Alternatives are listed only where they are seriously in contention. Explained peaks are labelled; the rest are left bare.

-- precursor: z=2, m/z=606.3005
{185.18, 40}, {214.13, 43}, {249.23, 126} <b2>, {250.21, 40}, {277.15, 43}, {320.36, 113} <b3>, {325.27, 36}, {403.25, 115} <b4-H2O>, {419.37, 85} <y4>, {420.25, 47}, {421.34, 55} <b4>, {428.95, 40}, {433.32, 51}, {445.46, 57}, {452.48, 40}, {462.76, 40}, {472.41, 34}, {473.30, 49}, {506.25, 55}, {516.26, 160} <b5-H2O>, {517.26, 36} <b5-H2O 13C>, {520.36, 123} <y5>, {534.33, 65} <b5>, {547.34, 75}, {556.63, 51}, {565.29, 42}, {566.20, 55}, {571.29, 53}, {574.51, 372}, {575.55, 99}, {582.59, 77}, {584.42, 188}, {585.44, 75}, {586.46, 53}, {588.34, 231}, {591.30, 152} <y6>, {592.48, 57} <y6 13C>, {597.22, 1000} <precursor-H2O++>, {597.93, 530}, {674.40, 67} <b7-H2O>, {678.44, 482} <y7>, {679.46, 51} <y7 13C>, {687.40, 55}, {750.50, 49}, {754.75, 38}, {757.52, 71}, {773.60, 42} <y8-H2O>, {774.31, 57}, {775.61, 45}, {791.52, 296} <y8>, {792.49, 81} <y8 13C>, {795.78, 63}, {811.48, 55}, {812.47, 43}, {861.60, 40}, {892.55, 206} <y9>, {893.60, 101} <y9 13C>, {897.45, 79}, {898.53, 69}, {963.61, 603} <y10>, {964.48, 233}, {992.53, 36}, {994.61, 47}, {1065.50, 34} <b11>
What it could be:
  TM[Oxidation]ATLSATGNTK, probability 99%
PTMs: oxidation on M2; Error: +0.1 ppm; Cleavages seen: 8 of 11; Measured neutral mass: 1210.586 Da

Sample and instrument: Species listed for the study: Bathymodiolus thermophilus and Bathymodiolus azoricus. Cleavage enzyme: trypsin. Fragment m/z values are accurate only to about 0.5.